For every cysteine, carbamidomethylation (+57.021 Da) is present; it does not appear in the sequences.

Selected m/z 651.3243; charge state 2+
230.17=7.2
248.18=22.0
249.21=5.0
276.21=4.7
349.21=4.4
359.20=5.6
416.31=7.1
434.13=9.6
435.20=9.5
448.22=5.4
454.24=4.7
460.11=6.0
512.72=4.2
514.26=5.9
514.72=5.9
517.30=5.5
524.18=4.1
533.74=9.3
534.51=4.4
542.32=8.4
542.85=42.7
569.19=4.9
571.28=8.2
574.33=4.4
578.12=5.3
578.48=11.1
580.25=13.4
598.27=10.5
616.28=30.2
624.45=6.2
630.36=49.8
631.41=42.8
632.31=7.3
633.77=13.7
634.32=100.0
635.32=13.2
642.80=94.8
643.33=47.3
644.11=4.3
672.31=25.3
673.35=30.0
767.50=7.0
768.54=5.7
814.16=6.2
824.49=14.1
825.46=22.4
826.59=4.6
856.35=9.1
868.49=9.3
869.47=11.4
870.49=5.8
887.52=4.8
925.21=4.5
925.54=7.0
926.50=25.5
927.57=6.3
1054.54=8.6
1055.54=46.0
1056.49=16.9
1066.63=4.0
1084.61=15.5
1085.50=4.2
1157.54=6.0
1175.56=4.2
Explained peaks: 230.17 (y2-H2O), 248.18 (y2 or a3), 276.21 (b3), 349.21 (a4), 416.31 (y4-H2O), 434.13 (y4), 517.30 (b6-H2O), 542.32 (y11 2+), 630.36 (y6), 642.80 (prec-H2O 2+), 672.31 (b7), 767.50 (y7), 824.49 (y8), 868.49 (b9), 1054.54 (b11), 1066.63 (y11-NH3)
Matches:
* FAGTTGHPVGETK	near certain
Mods: none
Precursor mass error: -5.5 ppm
Cleavages seen: 7 of 12
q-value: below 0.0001
From protein: 60S ribosomal protein L36 (AB1Y20_011122, A0AB34ILQ6)
Precursor neutral mass: 1300.634 Da
Order not shown by the fragments: F1-A2, P8-V9, G10-E11, T12-K13

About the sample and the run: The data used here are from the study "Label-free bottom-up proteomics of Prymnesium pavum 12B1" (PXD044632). This sample is of Prymnesium parvum origin. Sample conditions: strain: 12B1; material: lyophilized cell pellet; extract: tryptic peptides (urea/SDS lysate). Digestion: trypsin. Peptides were fragmented with CID and the spectra were recorded on Orbitrap Fusion. Fragment masses are of low resolution, good to about 0.5 m/z.